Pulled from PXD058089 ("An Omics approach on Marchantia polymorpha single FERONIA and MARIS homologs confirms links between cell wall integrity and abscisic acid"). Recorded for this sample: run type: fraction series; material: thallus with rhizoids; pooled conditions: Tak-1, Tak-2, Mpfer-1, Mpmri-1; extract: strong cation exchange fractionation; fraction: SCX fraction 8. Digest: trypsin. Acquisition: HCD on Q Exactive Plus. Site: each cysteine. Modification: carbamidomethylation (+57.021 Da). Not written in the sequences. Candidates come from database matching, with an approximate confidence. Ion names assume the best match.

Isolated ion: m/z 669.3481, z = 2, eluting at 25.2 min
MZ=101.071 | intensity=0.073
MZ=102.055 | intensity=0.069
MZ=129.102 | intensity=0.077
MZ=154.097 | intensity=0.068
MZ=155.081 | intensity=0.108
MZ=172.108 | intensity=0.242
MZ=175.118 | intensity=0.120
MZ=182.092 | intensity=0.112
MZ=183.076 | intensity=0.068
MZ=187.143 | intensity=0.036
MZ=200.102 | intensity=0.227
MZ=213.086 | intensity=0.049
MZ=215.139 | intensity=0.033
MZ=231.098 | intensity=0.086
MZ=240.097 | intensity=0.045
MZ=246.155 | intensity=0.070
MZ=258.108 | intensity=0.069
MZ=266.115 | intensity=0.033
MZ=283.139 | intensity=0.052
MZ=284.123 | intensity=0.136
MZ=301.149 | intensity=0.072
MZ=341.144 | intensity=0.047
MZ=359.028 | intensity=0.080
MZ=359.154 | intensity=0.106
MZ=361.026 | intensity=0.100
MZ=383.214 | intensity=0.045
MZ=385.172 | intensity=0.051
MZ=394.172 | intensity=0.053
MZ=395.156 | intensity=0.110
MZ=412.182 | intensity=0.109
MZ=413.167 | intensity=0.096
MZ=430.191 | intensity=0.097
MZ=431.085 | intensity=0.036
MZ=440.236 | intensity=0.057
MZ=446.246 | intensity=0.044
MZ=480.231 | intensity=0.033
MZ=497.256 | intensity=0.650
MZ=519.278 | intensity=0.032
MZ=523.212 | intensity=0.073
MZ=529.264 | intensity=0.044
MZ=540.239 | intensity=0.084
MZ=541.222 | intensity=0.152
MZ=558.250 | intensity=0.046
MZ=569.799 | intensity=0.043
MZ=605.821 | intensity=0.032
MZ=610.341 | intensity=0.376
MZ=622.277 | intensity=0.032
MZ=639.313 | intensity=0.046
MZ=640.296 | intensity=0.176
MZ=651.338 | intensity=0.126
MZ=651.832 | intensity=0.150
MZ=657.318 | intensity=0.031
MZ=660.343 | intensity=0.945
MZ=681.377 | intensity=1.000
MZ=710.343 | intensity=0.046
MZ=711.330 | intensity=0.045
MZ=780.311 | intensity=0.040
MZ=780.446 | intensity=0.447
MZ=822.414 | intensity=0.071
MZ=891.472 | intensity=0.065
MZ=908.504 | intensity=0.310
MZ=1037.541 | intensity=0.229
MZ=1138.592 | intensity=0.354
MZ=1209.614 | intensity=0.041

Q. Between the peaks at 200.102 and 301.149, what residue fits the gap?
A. They sit 101.047 apart, and that matches threonine (T) (residue mass 101.048).

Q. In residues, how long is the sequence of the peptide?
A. 13 residues long.

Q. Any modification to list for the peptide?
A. None.

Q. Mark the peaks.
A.
175.118	y(1)
246.155	y(2)
383.214	y(3)
440.236	y(4)
497.256	y(5)
610.341	y(6)
681.377	y(7)
780.446	y(8)
908.504	y(9)
1037.541	y(10)
519.278	y(10)^2+
1138.592	y(11)
569.799	y(11)^2+
200.102	b(2)
301.149	b(3)
430.191	b(4)
558.250	b(5)
657.318	b(6)
480.231	y(5)-NH3
891.472	y(9)-NH3
446.246	y(9)-NH3^2+
182.092	b(2)-H2O
183.076	b(2)-NH3
283.139	b(3)-H2O
284.123	b(3)-NH3
412.182	b(4)-H2O
413.167	b(4)-NH3
540.239	b(5)-H2O
541.222	b(5)-NH3
639.313	b(6)-H2O
640.296	b(6)-NH3
710.343	b(7)-H2O
711.330	b(7)-NH3
101.071	a(1)
172.108	a(2)
660.343	precursor-H2O^2+
213.086	internal-TE-H2O
231.098	internal-TE
240.097	internal-EQ-H2O
258.108	internal-EQ
341.144	internal-TEQ-H2O
359.154	internal-TEQ
102.055	imm. E

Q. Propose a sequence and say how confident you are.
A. QATEQVAIGGHAR
Est. probability: 99%

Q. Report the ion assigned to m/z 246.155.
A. m/z 246.155 = y(2); the last 2 residues (AR), charge 1+.

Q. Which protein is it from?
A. NAD(+) diphosphatase (Mp_1g00430, A0AAF6AJY5), residues 193 to 205.

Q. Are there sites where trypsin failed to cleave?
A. No missed cleavages.

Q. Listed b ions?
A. b2, b3, b4, b5 and b6.